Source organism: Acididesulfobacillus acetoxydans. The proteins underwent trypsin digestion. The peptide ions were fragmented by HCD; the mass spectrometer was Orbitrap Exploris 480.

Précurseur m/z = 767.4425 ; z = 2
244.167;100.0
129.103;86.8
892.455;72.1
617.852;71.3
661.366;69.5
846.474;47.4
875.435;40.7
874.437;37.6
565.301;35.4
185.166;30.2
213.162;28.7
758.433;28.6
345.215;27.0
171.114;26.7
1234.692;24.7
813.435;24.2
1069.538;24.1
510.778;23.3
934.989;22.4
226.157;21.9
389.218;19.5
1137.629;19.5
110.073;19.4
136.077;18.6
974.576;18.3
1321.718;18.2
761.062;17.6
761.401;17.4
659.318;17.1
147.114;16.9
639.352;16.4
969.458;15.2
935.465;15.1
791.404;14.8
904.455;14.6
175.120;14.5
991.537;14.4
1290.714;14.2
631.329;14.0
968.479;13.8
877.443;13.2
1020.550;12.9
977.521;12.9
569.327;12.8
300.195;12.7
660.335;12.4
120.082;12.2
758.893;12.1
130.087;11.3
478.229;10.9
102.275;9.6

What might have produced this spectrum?
VLSPYKGTLMVTPK, 99%

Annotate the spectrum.
129.10: y1-H2O
130.09: y1-NH3
136.08: imm Y
147.11: y1
185.17: a2
213.16: b2
226.16: y2-H2O
244.17: y2
300.20: b3
345.22: y3
389.22: int(PYK)
569.33: y10++
617.85: y11++
661.37: y12++
758.43: p-H2O++
846.47: b8
974.58: y9
1137.63: y10
1234.69: y11
1290.71: b12
1321.72: y12

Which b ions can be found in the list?
b2, b3, b8 and b12.

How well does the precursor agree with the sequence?
From the calculated m/z, 767.4391, an error of +4.4 ppm follows.

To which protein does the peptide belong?
Germination protease (gpr, A0A8S0X6Q4), residues 280 to 293.

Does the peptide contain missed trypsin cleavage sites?
1 missed, following K6.